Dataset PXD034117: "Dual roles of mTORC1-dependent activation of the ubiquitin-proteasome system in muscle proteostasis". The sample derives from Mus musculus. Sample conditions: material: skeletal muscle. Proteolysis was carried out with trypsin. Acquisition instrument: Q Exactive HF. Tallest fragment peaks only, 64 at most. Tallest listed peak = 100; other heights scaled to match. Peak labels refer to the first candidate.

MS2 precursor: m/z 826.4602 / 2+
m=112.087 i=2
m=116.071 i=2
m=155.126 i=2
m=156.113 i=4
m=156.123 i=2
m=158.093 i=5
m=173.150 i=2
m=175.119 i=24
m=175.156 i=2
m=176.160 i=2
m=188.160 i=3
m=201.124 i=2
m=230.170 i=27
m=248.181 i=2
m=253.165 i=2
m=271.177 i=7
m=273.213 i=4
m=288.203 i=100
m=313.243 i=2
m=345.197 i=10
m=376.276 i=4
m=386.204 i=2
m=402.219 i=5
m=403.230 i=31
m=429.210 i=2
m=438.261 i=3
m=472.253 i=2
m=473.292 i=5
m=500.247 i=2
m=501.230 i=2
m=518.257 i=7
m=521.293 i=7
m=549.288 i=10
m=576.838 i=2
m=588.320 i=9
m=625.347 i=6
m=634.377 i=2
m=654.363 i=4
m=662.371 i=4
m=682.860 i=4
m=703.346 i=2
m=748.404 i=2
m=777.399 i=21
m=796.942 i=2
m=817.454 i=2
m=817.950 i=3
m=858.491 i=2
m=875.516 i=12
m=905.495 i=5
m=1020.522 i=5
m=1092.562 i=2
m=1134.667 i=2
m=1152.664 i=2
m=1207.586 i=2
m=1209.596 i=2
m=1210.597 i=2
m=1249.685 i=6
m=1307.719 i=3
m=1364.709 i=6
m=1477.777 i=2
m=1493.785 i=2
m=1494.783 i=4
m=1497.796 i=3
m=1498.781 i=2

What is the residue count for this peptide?
The peptide is 10 residues long.

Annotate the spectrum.
immonium R-NH3 112.09, y1-NH3 158.09, y1 175.12, whole tag 230.17, y2-NH3 271.18, y2 288.20, b1 345.20, y3-NH3 386.20, b2 402.22, y3 403.23, y5++ 438.26, int. DK[TMT6plex] 473.29, y4-H2O 500.25, y4-NH3 501.23, y4 518.26, a3 521.29, b3 549.29, int. DK[TMT6plex]N[Deamidated] 588.32, b7++ 625.35, a4 634.38, y9++ 654.36, b4 662.37, b8++ 682.86, int. DK[TMT6plex]N[Deamidated]D 703.35, b5 777.40, prec-H2O++ 817.45, prec-NH3++ 817.95, y5-NH3 858.49, y5 875.52, b6 1134.67, b7 1249.69, y9 1307.72, b8 1364.71

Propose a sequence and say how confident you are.
  [TMT6plex]-DGFIDK[TMT6plex]N[Deamidated]DLR: high, 99%

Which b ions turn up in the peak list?
b1, b2, b3, b4, b5, b6, b7 and b8.